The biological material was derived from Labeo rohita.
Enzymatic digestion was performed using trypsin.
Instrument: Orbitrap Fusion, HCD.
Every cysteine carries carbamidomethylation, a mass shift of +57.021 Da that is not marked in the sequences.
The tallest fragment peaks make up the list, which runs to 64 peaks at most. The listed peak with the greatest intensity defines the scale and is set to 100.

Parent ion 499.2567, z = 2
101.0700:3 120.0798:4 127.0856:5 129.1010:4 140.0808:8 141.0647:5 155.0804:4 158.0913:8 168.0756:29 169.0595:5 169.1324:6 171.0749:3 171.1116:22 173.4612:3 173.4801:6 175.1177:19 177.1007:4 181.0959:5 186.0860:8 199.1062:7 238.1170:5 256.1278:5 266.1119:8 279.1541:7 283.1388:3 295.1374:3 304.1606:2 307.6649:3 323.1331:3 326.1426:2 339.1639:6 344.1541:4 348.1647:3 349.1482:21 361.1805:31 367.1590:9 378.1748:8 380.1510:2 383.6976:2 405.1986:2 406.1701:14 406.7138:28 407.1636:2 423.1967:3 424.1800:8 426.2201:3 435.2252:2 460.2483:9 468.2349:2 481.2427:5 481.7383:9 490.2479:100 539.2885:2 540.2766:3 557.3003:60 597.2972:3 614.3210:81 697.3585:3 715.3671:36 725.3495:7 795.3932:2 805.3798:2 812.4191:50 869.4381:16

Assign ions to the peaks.
175.1177 is y1 +R, 304.1606 is y2 +E, 361.1805 is y3 +G, 460.2483 is y4 +V, 557.3003 is y5 +P, 279.1541 is y5++, 614.3210 is y6 +G, 307.6649 is y6++, 715.3671 is y7 +T, 812.4191 is y8 +P, 406.7138 is y8++, 869.4381 is y9 +G, 435.2252 is y9++, 186.0860 is b2 +QG, 283.1388 is b3 +P, 344.1541 is y3-NH3, 539.2885 is y5-H2O, 540.2766 is y5-NH3, 597.2972 is y6-NH3, 697.3585 is y7-H2O, 795.3932 is y8-NH3, 426.2201 is y9-H2O++, 168.0756 is b2-H2O, 169.0595 is b2-NH3, 266.1119 is b3-NH3, 367.1590 is b4-NH3, 423.1967 is b5-H2O, 424.1800 is b5-NH3, 805.3798 is b9-H2O, 101.0700 is a1, 158.0913 is a2, 490.2479 is precursor-H2O++, 127.0856 is internal GP-CO, 155.0804 is internal GP, 171.1116 is internal PT-CO, 181.0959 is internal PT-H2O, 199.1062 is internal PT, 238.1170 is internal GPT-H2O, 256.1278 is internal GPT

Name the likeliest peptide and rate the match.
QGPTGPVGER
Assignment confidence: confident

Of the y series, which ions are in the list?
y1, y2, y3, y4, y5, y6, y7, y8 and y9.

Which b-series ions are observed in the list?
b2 and b3.

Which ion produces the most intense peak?
That peak, m/z 490.2479, is precursor-H2O++: the whole peptide after loss of water.

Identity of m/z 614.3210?
m/z 614.3210 is identified as y6, representing the last 6 residues (GPVGER), charge 1+.